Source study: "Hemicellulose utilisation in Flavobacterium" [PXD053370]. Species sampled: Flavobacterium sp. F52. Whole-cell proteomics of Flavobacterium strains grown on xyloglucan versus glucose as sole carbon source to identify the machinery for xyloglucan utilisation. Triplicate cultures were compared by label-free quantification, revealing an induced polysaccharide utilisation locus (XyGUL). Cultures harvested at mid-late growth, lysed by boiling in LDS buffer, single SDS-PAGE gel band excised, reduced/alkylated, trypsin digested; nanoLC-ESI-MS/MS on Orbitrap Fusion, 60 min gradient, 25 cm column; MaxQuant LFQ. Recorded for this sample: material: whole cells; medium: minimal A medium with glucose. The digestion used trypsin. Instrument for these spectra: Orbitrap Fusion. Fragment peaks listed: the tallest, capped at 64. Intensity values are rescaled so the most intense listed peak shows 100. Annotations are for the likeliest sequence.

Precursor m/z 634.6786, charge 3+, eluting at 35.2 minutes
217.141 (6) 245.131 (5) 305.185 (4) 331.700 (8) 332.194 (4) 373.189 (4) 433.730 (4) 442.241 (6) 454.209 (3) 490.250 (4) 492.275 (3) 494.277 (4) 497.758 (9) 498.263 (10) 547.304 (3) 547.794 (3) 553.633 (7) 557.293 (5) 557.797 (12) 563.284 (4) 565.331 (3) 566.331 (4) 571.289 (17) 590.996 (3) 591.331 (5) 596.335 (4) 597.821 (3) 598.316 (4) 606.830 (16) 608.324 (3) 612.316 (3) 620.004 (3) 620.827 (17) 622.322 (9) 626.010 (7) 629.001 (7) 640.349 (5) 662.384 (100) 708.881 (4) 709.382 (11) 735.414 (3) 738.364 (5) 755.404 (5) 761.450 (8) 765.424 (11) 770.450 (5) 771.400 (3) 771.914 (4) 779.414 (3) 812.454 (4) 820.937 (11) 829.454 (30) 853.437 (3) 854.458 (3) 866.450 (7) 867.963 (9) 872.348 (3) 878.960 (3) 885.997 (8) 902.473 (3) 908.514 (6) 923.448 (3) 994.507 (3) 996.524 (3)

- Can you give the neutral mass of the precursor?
  Using (m/z − 1.00728) × 3, the mass is 1901.014 Da.

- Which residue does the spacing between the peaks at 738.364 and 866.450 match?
  The gap amounts to 128.086; the matching residue is lysine (K) at residue mass 128.095.

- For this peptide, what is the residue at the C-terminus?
  Lysine [K].

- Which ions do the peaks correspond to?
  305.185 [y3] | 565.331 [y5] | 662.384 [y6] | 331.700 [y6^2+] | 761.450 [y7] | 908.514 [y8] | 640.349 [y11^2+] | 708.881 [y12^2+] | 765.424 [y13^2+] | 829.454 [y14^2+] | 885.997 [y15^2+] | 590.996 [y15^3+] | 245.131 [b2] | 373.189 [b3] | 738.364 [b6] | 866.450 [b7] | 433.730 [b7^2+] | 994.507 [b8] | 497.758 [b8^2+] | 571.289 [b9^2+] | 620.827 [b10^2+] | 820.937 [y14-NH3^2+] | 612.316 [b10-NH3^2+] | 629.001 [prec-NH3^3+] | 498.263 [b8^2+ isotope] | 591.331 [y15^3+ isotope]

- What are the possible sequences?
  MIQLHDKQFVPFISAK
Conf.: 99%